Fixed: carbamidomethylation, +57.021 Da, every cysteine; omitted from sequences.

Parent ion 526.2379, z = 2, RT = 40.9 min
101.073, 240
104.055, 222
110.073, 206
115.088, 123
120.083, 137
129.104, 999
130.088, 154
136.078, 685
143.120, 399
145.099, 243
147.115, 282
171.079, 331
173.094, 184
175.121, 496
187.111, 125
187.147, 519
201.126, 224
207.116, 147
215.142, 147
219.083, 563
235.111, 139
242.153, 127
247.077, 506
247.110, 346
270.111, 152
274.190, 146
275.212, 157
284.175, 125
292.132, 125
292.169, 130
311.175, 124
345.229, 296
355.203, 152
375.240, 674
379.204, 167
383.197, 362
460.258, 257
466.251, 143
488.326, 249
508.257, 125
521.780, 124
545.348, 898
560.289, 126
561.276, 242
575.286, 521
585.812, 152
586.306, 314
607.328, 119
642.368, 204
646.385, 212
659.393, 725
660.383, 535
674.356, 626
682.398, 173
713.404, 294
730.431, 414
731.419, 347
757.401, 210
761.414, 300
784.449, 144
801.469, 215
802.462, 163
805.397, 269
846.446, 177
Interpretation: DMMVN[Deamidated]DGIR - very strong, 99%
Calculated mass: 1050.4474 Da | Bond coverage: 6 of 8 | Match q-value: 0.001 | Precursor neutral mass: 1050.461 Da | Order taken from the database: D1-M2, G7-I8
Fragment annotation:
104.06,Imm-M
175.12,y1
219.08,a2
247.08,b2
345.23,y3
460.26,y4
575.29,y5
674.36,y6
805.40,y7

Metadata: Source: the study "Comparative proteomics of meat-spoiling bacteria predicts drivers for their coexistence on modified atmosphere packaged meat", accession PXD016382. Enzyme: trypsin. MS2 spectra: HCD, acquired on Q Exactive HF-X.